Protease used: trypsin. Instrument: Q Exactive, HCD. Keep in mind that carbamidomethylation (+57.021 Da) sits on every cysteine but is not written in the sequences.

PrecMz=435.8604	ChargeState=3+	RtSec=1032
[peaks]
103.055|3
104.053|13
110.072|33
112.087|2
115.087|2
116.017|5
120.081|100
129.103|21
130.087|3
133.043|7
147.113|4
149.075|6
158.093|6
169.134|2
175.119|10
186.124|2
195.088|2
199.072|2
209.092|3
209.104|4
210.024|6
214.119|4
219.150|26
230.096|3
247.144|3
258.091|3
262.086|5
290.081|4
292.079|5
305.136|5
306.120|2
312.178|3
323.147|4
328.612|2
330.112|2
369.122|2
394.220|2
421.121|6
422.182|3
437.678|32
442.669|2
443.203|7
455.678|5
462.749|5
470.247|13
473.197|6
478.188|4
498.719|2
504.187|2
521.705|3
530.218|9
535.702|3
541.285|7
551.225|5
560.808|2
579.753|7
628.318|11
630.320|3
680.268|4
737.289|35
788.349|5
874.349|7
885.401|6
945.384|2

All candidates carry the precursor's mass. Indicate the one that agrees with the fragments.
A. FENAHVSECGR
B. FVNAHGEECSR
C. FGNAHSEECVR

B, FVNAHGEECSR.

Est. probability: 99%
Marked peaks: 120.08 = Imm-F; 737.29 = y6; 110.07 = Imm-H; 437.68 = y7^2; 219.15 = a2; 175.12 = y1; 530.22 = y9^2; 874.35 = y7; 133.04 = Imm-C(cam); 579.75 = y10^2; 158.09 = y1-NH3; 473.20 = y8^2; 551.23 = y4; 262.09 = internal EC-CO; 290.08 = internal EC; 680.27 = y5; 214.12 = internal VN; 209.10 = internal AH; 323.15 = internal NAH; 521.71 = y9-NH3^2; 422.18 = y3; 247.14 = b2; 945.38 = y8; 195.09 = internal HG; 186.12 = internal VN-CO; 112.09 = Imm-R-NH3